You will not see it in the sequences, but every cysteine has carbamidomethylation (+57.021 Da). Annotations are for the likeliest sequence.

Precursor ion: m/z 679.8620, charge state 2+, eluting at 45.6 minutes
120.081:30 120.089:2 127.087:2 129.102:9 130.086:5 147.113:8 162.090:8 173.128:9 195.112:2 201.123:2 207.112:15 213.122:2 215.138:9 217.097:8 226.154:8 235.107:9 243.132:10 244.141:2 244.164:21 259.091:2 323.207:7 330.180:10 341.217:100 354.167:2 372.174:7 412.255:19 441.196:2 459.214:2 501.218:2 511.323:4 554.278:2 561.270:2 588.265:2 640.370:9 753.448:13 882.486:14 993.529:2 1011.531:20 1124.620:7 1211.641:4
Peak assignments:
mz,ion
147.11,y_1 +K
244.16,y_2 +P
341.22,y_3 +P
412.26,y_4 +A
511.32,y_5 +V
640.37,y_6 +E
753.45,y_7 +I
882.49,y_8 +E
1011.53,y_9 +E
1124.62,y_10 +I
1211.64,y_11 +S
235.11,b_2 +FS
129.10,y_1-18
130.09,y_1-17
226.15,y_2-18
323.21,y_3-18
993.53,y_9-18
217.10,b_2-18
330.18,b_3-18
588.27,b_5-18
207.11,a_2
173.13,internal SI-28
195.11,internal PP
201.12,internal SI
215.14,internal IE-28
243.13,internal IE
259.09,internal EE
354.17,internal IEE-18
372.17,internal IEE
501.22,internal EEIE
120.08,immonium F
Best candidate: FSIEEIEVAPPK (prob. 99%)
Modifications: none
Chemical formula: C63H99N13O20
Calculated mass: 1357.7129 Da
Mass error: -2.6 ppm
Explained intensity: 94%
Bond coverage: 11 of 11
Protein: All-trans-retinol dehydrogenase [NAD(+)] ADH7 (ADH7, P40394)
Protein positions: 34-45
Neutral mass: 1357.709 Da
Stretches of unproven order: none

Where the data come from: organism=Homo sapiens. The fragments were produced by HCD.